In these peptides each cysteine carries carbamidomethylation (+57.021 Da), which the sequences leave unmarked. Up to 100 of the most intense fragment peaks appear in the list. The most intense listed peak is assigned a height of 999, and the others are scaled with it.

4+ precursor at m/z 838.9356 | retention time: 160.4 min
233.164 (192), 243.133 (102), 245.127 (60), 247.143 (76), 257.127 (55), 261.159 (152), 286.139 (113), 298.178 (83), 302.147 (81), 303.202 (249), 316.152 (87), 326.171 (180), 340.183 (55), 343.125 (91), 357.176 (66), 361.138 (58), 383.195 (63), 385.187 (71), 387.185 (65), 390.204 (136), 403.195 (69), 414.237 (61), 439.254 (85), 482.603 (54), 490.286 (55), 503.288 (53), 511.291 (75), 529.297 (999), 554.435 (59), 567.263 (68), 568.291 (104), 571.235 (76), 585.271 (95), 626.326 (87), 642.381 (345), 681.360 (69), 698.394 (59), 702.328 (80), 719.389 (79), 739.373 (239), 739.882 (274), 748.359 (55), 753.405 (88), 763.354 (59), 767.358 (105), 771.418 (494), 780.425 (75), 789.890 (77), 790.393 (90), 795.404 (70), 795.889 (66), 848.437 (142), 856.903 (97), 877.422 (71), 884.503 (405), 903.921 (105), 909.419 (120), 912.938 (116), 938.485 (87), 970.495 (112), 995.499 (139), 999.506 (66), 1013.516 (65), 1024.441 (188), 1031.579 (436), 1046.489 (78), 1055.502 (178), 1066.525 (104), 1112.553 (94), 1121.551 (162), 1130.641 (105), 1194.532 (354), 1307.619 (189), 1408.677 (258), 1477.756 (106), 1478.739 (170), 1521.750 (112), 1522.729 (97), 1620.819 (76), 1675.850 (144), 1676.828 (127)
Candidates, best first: {"VESDGTLTIGITDHAQDALGDIVFLELPEVGK": "90%"}
Molecular formula: C148H238N36O52
Error: +1.4 ppm
From protein: Glycine cleavage system H protein (gcvH, Q1LHM3)
Taxon: Cupriavidus metallidurans
Order not shown by the fragments: V1-S3, D4-L7, T8-D17, L19-D21, P28-E29, V30-K32
Marked peaks:
286.14 → int(LGD)
303.20 → y3
316.15 → b3
326.17 → int(PEV)
340.18 → int(ELP)
357.18 → int(DALG)
361.14 → int(SDGT)
383.20 → int(PEVG)
387.19 → int(DGTL)
390.20 → int(FLE)
414.24 → y4-H2O
439.25 → int(LPEV)
503.29 → int(FLEL)
511.29 → y5-H2O
529.30 → y5
571.24 → b6-H2O
642.38 → y6
702.33 → b7
753.41 → y7-H2O
771.42 → y7
877.42 → b17++
884.50 → y8
903.92 → b18-H2O++
912.94 → b18++
1031.58 → y9
1046.49 → b21-H2O++
1055.50 → b21++
1130.64 → y10

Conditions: Origin (species): Cupriavidus metallidurans CH34. Conditions of this sample: medium: Tris-buffered mineral salt medium with sodium gluconate. Cleaved with trypsin. Mass spectrometer: Orbitrap Exploris 480. Fragmentation method: HCD.